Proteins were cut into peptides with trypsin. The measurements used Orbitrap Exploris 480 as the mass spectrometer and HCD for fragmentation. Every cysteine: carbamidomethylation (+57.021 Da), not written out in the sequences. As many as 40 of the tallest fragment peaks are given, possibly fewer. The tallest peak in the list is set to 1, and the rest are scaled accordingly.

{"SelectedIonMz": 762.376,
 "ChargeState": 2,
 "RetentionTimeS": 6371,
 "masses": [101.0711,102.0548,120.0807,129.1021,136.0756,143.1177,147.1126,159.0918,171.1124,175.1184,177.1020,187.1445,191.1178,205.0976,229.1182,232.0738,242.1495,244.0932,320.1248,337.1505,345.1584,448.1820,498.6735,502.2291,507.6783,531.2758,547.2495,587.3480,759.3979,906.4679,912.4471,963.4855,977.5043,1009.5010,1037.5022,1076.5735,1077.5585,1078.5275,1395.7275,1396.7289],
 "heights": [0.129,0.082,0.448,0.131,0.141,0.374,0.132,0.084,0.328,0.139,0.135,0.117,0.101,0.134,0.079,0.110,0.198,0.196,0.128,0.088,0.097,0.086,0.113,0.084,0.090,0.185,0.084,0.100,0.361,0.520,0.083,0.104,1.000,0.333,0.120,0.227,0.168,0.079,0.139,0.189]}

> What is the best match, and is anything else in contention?
GFDQVAFGDIEAVR [confident, 99%]

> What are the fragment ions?
imm. Q at 101.0711, imm. E at 102.0548, imm. F at 120.0807, int(VA-CO) at 143.1177, int(VA) at 171.1124, y1 at 175.1184, a2 at 177.1020, b2 at 205.0976, int(DI) at 229.1182, int(DQ) at 244.0932, b3 at 320.1248, b4 at 448.1820, b5 at 547.2495, y5 at 587.3480, y7 at 759.3979, y8 at 906.4679, y9 at 977.5043, y10 at 1076.5735